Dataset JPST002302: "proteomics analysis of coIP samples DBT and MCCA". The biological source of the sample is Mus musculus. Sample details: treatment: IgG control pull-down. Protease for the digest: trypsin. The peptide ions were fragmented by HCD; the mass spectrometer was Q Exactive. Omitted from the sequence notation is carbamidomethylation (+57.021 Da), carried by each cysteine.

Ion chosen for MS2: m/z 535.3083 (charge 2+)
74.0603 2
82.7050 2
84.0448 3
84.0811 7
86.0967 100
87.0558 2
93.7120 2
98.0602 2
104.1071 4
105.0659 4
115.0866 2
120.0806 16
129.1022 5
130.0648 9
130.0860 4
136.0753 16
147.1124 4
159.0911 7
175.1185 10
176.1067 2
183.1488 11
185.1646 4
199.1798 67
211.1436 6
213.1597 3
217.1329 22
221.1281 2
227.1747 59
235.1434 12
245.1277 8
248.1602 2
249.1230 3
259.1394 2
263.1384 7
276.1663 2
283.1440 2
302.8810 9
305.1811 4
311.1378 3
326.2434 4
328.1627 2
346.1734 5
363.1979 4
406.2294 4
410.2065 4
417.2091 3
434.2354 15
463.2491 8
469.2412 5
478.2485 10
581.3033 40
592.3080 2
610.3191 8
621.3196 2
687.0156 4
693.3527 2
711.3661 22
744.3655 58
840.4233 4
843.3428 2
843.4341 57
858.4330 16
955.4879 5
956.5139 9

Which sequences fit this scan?
LLVYFASTR (90%)

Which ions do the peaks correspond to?
175.1185 is y1, 276.1663 is y2, 363.1979 is y3, 434.2354 is y4, 581.3033 is y5, 744.3655 is y6, 843.4341 is y7, 956.5139 is y8, 227.1747 is b2, 326.2434 is b3, 259.1394 is y2-NH3, 346.1734 is y3-NH3, 417.2091 is y4-NH3, 199.1798 is a2, 185.1646 is int. LV-CO, 213.1597 is int. LV, 235.1434 is int. VY-CO, 263.1384 is int. VY, 283.1440 is int. YF-CO, 311.1378 is int. YF, 410.2065 is int. VYF, 74.0603 is immonium T, 86.0967 is immonium L/I, 120.0806 is immonium F, 136.0753 is immonium Y

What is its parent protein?
Immunoglobulin kappa chain variable 8-24 (Igkv8-24, A0A140T8P5), residues 72 to 80.

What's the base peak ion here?
m/z 86.0967 = immonium L/I; the immonium ion of leucine or isoleucine.

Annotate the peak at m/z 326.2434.
The identity of the m/z 326.2434 peak is b3: the first 3 residues (LLV), charge 1+.